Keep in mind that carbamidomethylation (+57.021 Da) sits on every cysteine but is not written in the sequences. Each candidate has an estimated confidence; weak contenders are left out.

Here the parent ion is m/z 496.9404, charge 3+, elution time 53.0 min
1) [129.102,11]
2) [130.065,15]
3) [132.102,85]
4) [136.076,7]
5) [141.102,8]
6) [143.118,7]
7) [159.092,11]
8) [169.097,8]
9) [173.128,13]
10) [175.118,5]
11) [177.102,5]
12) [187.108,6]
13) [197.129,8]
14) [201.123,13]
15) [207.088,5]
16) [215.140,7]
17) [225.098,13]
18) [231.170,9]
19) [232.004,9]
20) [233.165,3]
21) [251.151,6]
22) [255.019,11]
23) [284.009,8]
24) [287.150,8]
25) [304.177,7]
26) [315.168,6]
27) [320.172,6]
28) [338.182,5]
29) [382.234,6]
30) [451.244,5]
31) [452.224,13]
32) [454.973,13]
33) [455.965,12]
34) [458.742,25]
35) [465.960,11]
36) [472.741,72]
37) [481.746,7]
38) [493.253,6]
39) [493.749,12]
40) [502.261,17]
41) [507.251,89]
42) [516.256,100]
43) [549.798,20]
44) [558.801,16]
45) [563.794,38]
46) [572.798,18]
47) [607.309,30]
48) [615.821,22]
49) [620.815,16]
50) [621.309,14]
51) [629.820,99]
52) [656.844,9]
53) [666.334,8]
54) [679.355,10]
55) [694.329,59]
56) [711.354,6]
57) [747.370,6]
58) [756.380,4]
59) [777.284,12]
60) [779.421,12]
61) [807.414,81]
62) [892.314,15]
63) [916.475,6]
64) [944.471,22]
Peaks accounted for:
m/z 132.102: y1 +L
m/z 231.170: y2 +V
m/z 304.177: b2 +FR
m/z 451.244: b3 +F
m/z 694.329: b5 +NE
m/z 807.414: b6 +I
m/z 944.471: b7 +H
m/z 472.741: b7(2+)
m/z 516.256: b8(2+) +S
m/z 572.798: b9(2+) +L
m/z 629.820: b10(2+) +N
m/z 679.355: b11(2+) +V
m/z 287.150: b2-NH3
m/z 507.251: b8-H2O(2+)
m/z 563.794: b9-H2O(2+)
m/z 620.815: b10-H2O(2+)
m/z 621.309: b10-NH3(2+)
m/z 666.334: a5
m/z 779.421: a6
m/z 916.475: a7
m/z 173.128: internal-SL-CO
m/z 201.123: internal-SL
m/z 207.088: internal-HS-H2O
m/z 225.098: internal-HS
m/z 251.151: internal-IH
m/z 315.168: internal-SLN
m/z 320.172: internal-IHS-H2O
m/z 338.182: internal-IHS
m/z 452.224: internal-HSLN
Leading candidate: FRFNEIHSLNVL [0.99]
Modifications: none
Calculated mass: 1487.7885 Da
Precursor error: +7.3 ppm
Explained intensity: 69%
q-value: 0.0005
Source protein: Gamma-crystallin D (CRYGD, P07320)
Protein positions: 116-127
Taxon: Homo sapiens
Precursor neutral mass: 1487.799 Da
Cleavage: one end was not made by the enzyme
Residues whose order the peaks leave open: F1-R2, N4-E5

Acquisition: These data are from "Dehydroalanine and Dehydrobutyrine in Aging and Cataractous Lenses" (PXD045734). Organism(s): Homo sapiens. Conditions of this sample: material: lens fiber cells; extract: urea-insoluble fraction; lens region: outer nucleus. The digestion used trypsin. The instrument in this experiment was Q Exactive; ions were fragmented by HCD.